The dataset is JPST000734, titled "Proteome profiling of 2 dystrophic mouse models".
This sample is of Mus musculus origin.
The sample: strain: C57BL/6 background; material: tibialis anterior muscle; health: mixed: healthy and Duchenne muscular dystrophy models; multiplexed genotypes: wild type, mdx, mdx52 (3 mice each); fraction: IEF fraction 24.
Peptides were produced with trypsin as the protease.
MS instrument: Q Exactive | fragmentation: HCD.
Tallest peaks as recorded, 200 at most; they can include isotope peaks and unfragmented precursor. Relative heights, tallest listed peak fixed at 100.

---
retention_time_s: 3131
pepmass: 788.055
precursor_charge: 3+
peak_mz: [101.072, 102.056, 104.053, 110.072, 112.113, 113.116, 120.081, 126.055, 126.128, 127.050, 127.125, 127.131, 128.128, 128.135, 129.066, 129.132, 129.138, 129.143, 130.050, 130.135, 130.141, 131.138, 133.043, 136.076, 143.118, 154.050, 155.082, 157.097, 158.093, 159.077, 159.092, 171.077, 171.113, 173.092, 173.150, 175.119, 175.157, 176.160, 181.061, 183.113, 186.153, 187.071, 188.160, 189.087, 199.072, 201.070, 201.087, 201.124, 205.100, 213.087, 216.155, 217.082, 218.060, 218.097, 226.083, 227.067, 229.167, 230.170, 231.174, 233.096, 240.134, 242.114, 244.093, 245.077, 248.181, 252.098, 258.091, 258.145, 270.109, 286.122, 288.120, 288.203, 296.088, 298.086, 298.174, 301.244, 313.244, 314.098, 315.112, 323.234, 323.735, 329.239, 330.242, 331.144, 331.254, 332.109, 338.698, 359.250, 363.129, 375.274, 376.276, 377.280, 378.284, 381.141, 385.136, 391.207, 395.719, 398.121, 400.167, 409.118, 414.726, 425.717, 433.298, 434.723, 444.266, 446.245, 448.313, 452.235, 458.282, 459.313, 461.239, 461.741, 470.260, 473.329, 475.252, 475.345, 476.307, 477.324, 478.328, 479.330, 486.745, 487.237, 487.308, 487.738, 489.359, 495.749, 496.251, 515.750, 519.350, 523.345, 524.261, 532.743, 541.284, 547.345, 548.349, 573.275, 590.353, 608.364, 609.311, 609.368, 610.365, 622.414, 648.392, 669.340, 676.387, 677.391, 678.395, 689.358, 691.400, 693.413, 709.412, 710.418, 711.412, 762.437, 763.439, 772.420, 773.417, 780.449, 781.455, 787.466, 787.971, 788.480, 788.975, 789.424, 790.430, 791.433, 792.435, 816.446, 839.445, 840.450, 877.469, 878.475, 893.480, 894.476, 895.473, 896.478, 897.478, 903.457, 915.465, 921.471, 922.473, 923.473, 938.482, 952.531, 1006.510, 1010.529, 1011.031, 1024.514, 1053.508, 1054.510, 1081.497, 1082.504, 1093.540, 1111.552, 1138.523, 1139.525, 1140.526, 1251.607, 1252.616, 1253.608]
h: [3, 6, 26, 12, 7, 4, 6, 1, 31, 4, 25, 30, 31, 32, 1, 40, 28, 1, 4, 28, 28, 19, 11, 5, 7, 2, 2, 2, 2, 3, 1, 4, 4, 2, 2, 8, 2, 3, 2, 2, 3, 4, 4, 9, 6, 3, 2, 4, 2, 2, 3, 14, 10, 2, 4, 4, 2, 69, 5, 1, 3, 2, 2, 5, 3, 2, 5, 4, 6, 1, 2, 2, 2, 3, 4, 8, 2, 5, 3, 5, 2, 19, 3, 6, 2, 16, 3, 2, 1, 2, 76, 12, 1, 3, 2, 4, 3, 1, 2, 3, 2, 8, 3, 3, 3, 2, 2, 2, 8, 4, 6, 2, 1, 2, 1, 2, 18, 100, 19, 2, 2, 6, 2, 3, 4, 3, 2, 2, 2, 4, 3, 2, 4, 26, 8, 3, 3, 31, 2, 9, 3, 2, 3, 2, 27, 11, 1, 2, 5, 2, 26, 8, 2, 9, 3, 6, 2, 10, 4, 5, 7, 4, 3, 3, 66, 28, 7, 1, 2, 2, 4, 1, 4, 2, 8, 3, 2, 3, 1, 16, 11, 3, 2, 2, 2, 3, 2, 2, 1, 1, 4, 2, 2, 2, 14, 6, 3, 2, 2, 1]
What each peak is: 376.276 -> y1 +K[TMT6plex], 477.324 -> y2 +T, 608.364 -> y3 +M, 709.412 -> y4 +T, 780.449 -> y5 +A, 895.473 -> y6 +D, 1024.514 -> y7 +E, 1111.552 -> y8 +S, 329.239 -> b1 +[TMT6plex]-V, 476.307 -> b2 +F, 547.345 -> b3 +A, 676.387 -> b4 +E, 790.430 -> b5 +N, 921.471 -> b6 +M, 1081.497 -> b7 +C[Carbamidomethyl], 1138.523 -> b8 +G, 1251.607 -> b9 +L, 359.250 -> y1-17, 459.313 -> y2-18, 590.353 -> y3-18, 691.400 -> y4-18, 762.437 -> y5-18, 877.469 -> y6-18, 1006.510 -> y7-18, 1093.540 -> y8-18, 772.420 -> b5-18, 903.457 -> b6-18, 301.244 -> a1, 448.313 -> a2, 519.350 -> a3, 648.392 -> a4, 893.480 -> a6, 1053.508 -> a7, 143.118 -> internal GL-28, 155.082 -> internal AT-18, 159.077 -> internal DA-28, 171.113 -> internal GL, 173.092 -> internal AT, 183.113 -> internal LS-18, 187.071 -> internal DA, 189.087 -> internal SE-28, 199.072 -> internal SE-18, 201.087 -> internal AE, 201.124 -> internal LS, 205.100 -> internal TM-28, 217.082 -> internal SE, 218.060 -> internal C[Carbamidomethyl]G, 226.083 -> internal EN-18, 227.067 -> internal ED-18, 233.096 -> internal TM, 240.134 -> internal GLS-18, 244.093 -> internal EN, 245.077 -> internal ED, 258.145 -> internal GLS, 270.109 -> internal DAT-18, 288.120 -> internal DAT, 314.098 -> internal SED-18, 331.144 -> internal C[Carbamidomethyl]GL, 332.109 -> internal SED, 102.056 -> E immonium, 104.053 -> M immonium, 120.081 -> F immonium, 133.043 -> C(cam) immonium, 230.170 -> whole tag, 126.128 -> tag reporter, 127.125 -> tag reporter, 127.131 -> tag reporter, 128.128 -> tag reporter, 128.135 -> tag reporter, 129.132 -> tag reporter, 129.138 -> tag reporter, 129.143 -> tag reporter, 130.135 -> tag reporter, 130.141 -> tag reporter, 131.138 -> tag reporter, 231.174 -> whole tag M+1, 330.242 -> b1 M+1, 377.280 -> y1 M+1, 378.284 -> y1 M+2, 478.328 -> y2 M+1, 479.330 -> y2 M+2, 548.349 -> b3 M+1, 609.368 -> y3 M+1, 677.391 -> b4 M+1, 678.395 -> b4 M+2, 710.418 -> y4 M+1, 763.439 -> y5-18 M+1, 773.417 -> b5-18 M+1, 781.455 -> y5 M+1, 791.433 -> b5 M+1, 792.435 -> b5 M+2, 878.475 -> y6-18 M+1, 894.476 -> a6 M+1, 896.478 -> y6 M+1, 897.478 -> y6 M+2, 922.473 -> b6 M+1, 923.473 -> b6 M+2, 1054.510 -> a7 M+1, 1082.504 -> b7 M+1, 1139.525 -> b8 M+1, 1140.526 -> b8 M+2, 1252.616 -> b9 M+1
Suggested sequence: [TMT6plex]-VFAENMC[Carbamidomethyl]GLSEDATMTK[TMT6plex]
Estimated probability: 99%
Chemical formula: C94[13C]8H166N22[15N]2O33S3
Theoretical neutral mass: 2361.1420 Da
Bonds covered: 16 of 16
Protein: Myosin-binding protein C, slow-type (Mybpc1, A0A571BEN1)
Position in protein: 974-990
Protein's organism: Mus musculus
Residues whose order the peaks leave open: none